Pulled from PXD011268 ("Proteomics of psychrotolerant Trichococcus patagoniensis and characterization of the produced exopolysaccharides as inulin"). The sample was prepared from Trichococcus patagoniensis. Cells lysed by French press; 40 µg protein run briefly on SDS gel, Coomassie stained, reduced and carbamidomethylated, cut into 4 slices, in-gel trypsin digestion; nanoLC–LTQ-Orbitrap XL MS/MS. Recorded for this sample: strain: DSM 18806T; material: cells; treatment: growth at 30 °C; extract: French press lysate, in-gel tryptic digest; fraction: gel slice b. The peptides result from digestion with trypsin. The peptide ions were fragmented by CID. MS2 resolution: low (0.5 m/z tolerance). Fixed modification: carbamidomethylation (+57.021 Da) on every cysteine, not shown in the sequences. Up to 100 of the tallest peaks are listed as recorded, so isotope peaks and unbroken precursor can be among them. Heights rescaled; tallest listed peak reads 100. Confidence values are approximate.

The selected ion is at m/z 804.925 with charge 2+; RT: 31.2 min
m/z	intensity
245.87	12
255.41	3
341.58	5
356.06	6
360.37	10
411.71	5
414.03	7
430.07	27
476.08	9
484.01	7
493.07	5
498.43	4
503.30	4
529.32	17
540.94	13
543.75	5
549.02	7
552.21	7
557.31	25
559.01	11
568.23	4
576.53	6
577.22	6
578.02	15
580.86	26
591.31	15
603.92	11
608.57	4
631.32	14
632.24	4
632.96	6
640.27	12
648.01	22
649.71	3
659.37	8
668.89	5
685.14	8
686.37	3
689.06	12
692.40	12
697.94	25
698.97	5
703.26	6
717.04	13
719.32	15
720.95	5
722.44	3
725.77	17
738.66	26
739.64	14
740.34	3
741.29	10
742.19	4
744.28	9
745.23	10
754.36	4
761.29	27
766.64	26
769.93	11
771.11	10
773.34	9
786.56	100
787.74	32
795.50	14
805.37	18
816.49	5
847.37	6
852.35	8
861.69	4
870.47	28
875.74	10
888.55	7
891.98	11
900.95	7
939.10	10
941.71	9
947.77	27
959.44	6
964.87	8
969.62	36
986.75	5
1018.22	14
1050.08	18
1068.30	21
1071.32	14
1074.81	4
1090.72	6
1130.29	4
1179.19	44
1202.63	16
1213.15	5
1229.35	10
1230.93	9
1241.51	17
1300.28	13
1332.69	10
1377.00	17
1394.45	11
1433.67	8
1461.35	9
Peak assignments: 430.07 is b4, 640.27 is y5 or b6, 697.94 is y12++, 722.44 is b7-NH3, 741.29 is y6, 742.19 is y6 13C, 852.35 is y7-H2O, 870.47 is y7, 969.62 is y8 or b9, 1179.19 is y10, 1394.45 is y12
ID: LTQSPLVETVYCAK
Est. probability: 99%
Other candidates: none close
Elemental formula: C71H117N17O23S; Theoretical neutral mass: 1607.8229 Da; Cleavages seen: 4 of 13